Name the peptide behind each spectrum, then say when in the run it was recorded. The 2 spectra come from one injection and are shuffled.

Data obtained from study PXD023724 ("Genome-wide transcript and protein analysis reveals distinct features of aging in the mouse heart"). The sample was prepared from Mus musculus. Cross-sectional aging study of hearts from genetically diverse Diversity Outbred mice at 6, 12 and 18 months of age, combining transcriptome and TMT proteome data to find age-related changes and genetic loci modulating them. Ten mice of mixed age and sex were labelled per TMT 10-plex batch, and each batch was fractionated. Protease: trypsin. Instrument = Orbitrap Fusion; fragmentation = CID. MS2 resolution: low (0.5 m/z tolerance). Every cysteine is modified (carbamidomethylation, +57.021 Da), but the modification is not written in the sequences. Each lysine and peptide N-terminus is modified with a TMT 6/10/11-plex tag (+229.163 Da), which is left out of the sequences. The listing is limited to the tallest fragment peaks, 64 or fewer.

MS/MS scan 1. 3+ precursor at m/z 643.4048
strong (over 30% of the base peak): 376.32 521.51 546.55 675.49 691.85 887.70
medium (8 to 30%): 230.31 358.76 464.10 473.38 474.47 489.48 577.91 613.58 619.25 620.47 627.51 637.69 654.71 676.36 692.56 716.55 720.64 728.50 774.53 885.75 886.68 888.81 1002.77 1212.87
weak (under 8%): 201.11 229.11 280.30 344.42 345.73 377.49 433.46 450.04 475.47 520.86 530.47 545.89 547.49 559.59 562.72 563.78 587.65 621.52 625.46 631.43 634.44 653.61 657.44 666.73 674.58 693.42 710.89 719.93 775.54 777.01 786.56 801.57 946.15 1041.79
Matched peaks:
- 376.32: y1 +K
- 489.48: y2 +I
- 546.55: y3 +G
- 675.49: y4 +E
- 774.53: y5 +V
- 887.70: y6 +I
- 1002.77: y7 +D
- 1212.87: y9 +PI
- 587.65: b1 +K
- 716.55: b2 +E
- 358.76: b2^2
- 464.10: b4^2 +PI
- 1041.79: b5 +D
- 521.51: b5^2
- 577.91: b6^2 +I
- 627.51: b7^2 +V
- 691.85: b8^2 +E
- 720.64: b9^2 +G
- 777.01: b10^2 +I
- 657.44: y4-18
- 559.59: a1
- 637.69: prec-18^3
- 377.49: y1 M+1
- 547.49: y3 M+1
- 676.36: y4 M+1
- 775.54: y5 M+1
- 888.81: y6 M+1
Possible sequences: {"KEPIDIVEGIK": 0.99}
Recorded at 103.1 min

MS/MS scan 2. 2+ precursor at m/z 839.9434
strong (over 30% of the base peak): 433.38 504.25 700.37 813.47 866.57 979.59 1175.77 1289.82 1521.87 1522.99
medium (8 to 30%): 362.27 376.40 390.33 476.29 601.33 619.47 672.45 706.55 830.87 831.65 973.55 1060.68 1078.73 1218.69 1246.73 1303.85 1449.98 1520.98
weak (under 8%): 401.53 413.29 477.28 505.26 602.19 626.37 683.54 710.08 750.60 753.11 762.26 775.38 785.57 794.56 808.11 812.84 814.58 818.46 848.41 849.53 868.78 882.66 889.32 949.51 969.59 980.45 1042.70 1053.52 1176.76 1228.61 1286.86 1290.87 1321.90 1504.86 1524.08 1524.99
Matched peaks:
- 376.40: y1 +K
- 433.38: y2 +G
- 619.47: y3 +W
- 706.55: y4 +S
- 866.57: y5 +C
- 979.59: y6 +L
- 1078.73: y7 +V
- 1175.77: y8 +P
- 1289.82: y9 +N
- 390.33: b1 +C
- 504.25: b2 +N
- 601.33: b3 +P
- 700.37: b4 +V
- 813.47: b5 +L
- 973.55: b6 +C
- 1246.73: b8 +SW
- 1303.85: b9 +G
- 849.53: y5-17
- 683.54: b4-17
- 1042.70: b7-18
- 1228.61: b8-18
- 362.27: a1
- 476.29: a2
- 672.45: a4
- 785.57: a5
- 1218.69: a8
- 1060.68: b7 or y7-18
- 830.87: prec-18^2
- 505.26: b2 M+1
- 814.58: b5 M+1
- 980.45: y6 M+1
- 1176.76: y8 M+1
- 1290.87: y9 M+1
Possible sequences: {"CNPVLCSWGK": 0.99}
Recorded at 74.4 min